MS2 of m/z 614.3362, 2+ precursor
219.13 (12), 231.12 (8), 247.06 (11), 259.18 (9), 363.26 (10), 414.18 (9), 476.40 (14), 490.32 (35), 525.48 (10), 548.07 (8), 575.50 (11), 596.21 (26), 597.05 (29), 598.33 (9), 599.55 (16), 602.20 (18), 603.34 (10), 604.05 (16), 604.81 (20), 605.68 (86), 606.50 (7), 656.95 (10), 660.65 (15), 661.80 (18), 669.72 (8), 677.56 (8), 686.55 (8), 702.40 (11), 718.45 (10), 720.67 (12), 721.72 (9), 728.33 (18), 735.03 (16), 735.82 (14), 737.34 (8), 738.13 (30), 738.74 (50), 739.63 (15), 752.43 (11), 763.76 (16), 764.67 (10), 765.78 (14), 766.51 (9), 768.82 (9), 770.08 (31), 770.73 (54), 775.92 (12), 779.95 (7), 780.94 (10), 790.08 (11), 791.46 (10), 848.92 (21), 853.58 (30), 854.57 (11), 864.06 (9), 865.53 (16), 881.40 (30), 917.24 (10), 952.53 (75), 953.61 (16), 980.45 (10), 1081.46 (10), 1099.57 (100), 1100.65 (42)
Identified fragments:
259.18 → b2-NH3 or y2-NH3
363.26 → y3
476.40 → y4
490.32 → b4
575.50 → y5
605.68 → precursor-H2O++
752.43 → b6
853.58 → y7
854.57 → y7 isotope
865.53 → b7
952.53 → y8
953.61 → y8 isotope
1099.57 → y9
1100.65 → y9 isotope
Possible identities:
#1 KFVDYVLSEK [99%]
PTMs: none; Formula: C58H90N12O17; Calculated mass: 1226.6547 Da; Precursor error: +2.6 ppm; Share of listed intensity explained: 38%; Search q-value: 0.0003; Order not shown by the fragments: S8-K10

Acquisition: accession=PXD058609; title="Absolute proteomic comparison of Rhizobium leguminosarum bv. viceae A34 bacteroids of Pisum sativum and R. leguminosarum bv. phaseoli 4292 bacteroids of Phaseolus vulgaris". Experimental condition: material: root nodule bacteroids. Proteins were cut into peptides with trypsin. Spectra from LTQ Orbitrap, fragmentation method CID. Low-resolution MS/MS; allow 0.5 m/z on fragment masses.